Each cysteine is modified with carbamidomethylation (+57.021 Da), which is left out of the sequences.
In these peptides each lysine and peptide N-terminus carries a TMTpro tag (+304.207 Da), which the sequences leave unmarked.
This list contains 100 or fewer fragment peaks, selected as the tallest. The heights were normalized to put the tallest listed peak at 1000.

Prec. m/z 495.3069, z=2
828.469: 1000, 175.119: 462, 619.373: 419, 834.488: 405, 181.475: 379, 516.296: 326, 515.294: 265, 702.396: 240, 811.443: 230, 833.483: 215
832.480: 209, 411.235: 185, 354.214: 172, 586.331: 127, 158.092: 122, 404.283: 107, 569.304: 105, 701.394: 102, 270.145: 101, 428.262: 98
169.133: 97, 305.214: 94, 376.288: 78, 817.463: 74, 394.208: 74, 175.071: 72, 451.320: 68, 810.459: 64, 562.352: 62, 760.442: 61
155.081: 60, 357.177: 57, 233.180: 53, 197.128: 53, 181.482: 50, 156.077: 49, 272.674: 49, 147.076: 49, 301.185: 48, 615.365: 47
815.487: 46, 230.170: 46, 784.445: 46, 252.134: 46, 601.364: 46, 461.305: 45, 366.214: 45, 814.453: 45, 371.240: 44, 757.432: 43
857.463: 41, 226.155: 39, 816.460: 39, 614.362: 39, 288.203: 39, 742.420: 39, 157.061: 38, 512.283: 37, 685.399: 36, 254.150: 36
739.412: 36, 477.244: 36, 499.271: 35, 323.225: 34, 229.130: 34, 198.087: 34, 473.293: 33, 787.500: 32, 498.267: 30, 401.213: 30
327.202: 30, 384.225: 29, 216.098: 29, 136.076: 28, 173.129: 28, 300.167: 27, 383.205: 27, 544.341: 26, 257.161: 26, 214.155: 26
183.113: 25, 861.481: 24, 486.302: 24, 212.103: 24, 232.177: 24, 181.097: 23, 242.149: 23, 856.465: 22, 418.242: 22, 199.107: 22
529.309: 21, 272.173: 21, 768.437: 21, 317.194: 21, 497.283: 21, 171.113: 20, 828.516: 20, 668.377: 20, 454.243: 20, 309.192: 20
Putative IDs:
1) VGTGPVR [probable, 95%]
Molecular formula: C37[13C]7H77N11[15N]2O12
Precursor error: +0.2 ppm
Backbone bonds with an ion: 5 of 6
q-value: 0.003
Organism: Mus musculus
Order not fixed by the main ion series: P5-V6
Marked peaks:
ion	m/z
y1-NH3	158.09
y1	175.12
internal GTG-H2O	198.09
internal GTG	216.10
internal GPV	254.15
y2-NH3	257.16
cleaved tag	305.21
y3-NH3	354.21
y3	371.24
a1	376.29
b1	404.28
y4-NH3	411.24
y4	428.26
b2	461.31
precursor-H2O 2+	486.30
y5-NH3	512.28
y5	529.31
b3-H2O	544.34
b3	562.35
y6-NH3	569.30
y6	586.33
b4-H2O	601.36
b4	619.37
a6	787.50
b6	815.49

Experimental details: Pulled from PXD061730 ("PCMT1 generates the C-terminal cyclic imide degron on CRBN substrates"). Species listed for the study: Homo sapiens and Mus musculus. The proteins were cleaved with trypsin. Instrument and fragmentation method: Orbitrap Eclipse, HCD.